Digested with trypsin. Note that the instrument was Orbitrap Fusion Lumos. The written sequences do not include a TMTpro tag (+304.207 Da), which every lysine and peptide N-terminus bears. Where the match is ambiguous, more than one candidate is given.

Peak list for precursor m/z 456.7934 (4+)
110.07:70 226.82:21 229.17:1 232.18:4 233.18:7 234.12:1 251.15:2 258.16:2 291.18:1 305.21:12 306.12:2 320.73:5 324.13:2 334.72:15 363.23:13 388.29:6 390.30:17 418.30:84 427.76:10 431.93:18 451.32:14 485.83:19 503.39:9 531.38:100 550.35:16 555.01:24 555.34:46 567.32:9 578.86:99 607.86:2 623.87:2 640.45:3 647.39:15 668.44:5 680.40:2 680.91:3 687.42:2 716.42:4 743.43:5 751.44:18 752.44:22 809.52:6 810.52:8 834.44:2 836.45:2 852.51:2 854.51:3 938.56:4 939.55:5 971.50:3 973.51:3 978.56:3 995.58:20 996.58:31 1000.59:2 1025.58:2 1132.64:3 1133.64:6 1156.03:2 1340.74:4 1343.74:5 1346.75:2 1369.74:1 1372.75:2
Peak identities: 451.32 = y1; 485.83 = y3^2; 550.35 = y4^2; 578.86 = y5^2; 647.39 = y6^2; 431.93 = y6^3; 418.30 = b1; 531.38 = b2; 668.44 = b3; 334.72 = b3^2; 363.23 = b4^2; 854.51 = b5; 427.76 = b5^2; 687.42 = b7^2; 390.30 = a1; 503.39 = a2; 640.45 = a3; 251.15 = internal LH; 306.12 = internal HGE-18; 324.13 = internal HGE; 110.07 = Imm-H; 305.21 = whole tag
Leading candidate: LLHGESKK
Probability: 0.99
Lower-ranked matches: -
Chemical formula: C64[13C]21H145N15[15N]6O21 | Theoretical neutral mass: 1823.1451 Da | Precursor mass error: -0.3 ppm | Matched intensity: 63% | Neutral mass: 1823.144 Da